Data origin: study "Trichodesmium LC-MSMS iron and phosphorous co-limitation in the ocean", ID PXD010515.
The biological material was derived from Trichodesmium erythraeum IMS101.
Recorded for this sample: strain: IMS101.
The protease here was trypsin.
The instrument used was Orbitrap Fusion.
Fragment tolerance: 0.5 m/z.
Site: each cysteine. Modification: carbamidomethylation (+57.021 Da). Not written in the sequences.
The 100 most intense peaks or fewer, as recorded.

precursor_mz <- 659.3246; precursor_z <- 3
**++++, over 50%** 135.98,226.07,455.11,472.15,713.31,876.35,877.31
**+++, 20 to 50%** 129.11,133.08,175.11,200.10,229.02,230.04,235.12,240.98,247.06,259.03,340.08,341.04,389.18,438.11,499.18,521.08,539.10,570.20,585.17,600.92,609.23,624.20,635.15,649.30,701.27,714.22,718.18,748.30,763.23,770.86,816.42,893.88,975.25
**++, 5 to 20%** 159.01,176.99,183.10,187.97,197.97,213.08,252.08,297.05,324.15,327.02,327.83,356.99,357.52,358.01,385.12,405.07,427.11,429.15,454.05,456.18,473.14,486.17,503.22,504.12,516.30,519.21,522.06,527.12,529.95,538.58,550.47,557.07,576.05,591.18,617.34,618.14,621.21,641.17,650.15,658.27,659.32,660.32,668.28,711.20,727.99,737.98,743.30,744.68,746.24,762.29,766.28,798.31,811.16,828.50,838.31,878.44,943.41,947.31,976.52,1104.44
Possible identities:
1) NLKDEIYVEEASLPQNN - 99%
PTMs: none; Chemical formula: C85H134N22O32; Precursor error: -0.7 ppm; Cleavages seen: 8 of 16; Protein match: RNA helicase (Tery_3732, Q10Y86); Measured neutral mass: 1974.952 Da
Fragment assignments: 133.08 -> y1+, 135.98 -> imm. Y, 200.10 -> a2+, 229.02 -> y2-H2O+, 247.06 -> y2+, 455.11 -> y4-NH3+, 456.18 -> y4-NH3+ 13C, 472.15 -> y4+, 473.14 -> y4+ 13C, 585.17 -> y5+, 617.34 -> b10++, 713.31 -> b6+, 714.22 -> b6+ 13C, 743.30 -> y7+, 876.35 -> b7+, 1104.44 -> b9+